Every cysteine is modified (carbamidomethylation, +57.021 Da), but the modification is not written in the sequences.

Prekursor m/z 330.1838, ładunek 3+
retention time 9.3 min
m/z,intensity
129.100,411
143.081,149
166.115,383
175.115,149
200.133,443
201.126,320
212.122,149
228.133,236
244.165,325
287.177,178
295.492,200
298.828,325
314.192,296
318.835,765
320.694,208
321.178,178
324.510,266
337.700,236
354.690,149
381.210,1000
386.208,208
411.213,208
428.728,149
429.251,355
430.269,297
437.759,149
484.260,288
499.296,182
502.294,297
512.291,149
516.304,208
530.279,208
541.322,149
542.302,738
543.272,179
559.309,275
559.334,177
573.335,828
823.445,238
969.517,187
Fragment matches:
- 244.17: y2 +PK
- 516.30: y5 +SGK
- 573.34: y6 +G
- 287.18: y6(2+)
- 337.70: y7(2+) +T
- 381.21: y8(2+) +S
- 437.76: y9(2+) +L
- 228.13: b2 +NL
- 129.10: y1-H2O
- 499.30: y5-NH3
- 429.25: y9-NH3(2+)
- 200.13: a2
- 324.51: parent-NH3(3+)
Candidates, best first:
1) NLSTGSGKPK	almost certain, 99%
Formula: C41H73N13O15
Calculated mass: 987.5349 Da
Backbone bonds with an ion: 6 of 9

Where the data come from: The proteins underwent trypsin digestion.